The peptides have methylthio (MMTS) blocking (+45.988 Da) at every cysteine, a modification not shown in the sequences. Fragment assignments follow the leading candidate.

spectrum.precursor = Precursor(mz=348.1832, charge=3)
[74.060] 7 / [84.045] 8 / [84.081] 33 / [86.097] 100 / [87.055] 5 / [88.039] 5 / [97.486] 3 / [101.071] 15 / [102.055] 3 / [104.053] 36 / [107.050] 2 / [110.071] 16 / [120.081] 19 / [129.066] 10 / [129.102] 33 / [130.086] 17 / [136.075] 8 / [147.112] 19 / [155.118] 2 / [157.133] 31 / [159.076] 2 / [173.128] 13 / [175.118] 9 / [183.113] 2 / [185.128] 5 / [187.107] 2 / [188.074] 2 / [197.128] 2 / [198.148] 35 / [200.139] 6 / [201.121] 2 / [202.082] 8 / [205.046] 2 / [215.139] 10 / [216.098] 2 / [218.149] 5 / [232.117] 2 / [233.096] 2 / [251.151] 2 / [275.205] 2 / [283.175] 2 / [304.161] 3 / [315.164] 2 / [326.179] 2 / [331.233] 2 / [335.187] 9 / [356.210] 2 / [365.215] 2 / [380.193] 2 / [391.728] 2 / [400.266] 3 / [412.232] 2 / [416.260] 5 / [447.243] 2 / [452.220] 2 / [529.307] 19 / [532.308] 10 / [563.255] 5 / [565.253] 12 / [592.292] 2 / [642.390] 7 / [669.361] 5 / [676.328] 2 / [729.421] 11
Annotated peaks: y1 147.112; y1++ 74.060; y2 218.149; y3 331.233; y5 532.308; y6 669.361; y6++ 335.187; y7++ 391.728; y1-H2O 129.102; y1-NH3 130.086; y2-H2O 200.139; y2-NH3 201.121; y6-H2O++ 326.179; y8-H2O++ 447.243; a2 233.096; internal-SNL 315.164; internal-EIH 380.193; Imm-E-H2O 84.045; Imm-K-NH3 84.081; Imm-L/I 86.097; Imm-N 87.055; Imm-E 102.055; Imm-M 104.053; Imm-H 110.071
Best hit: MEIHSNLAK
Confidence: 0.99
Elemental formula: C44H75N13O14S; Backbone bonds with an ion: 6 of 8; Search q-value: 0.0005; Source protein: Dehydrodolichyl diphosphate synthase complex subunit NUS1 (NUS1, Q12063); Protein positions: 212-220; Organism: Saccharomyces cerevisiae; Measured neutral mass: 1041.528 Da; Order not shown by the fragments: M1-E2, S5-N6
Probably co-isolated: AIGASIERPK (3+, m/z 347.87): b2 185.128; y3 400.266; y4 529.307; y5 642.390; y6 729.421

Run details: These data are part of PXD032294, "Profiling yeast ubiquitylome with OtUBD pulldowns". Organism of origin: Saccharomyces cerevisiae. The peptides result from digestion with trypsin. Which instrument? Q Exactive.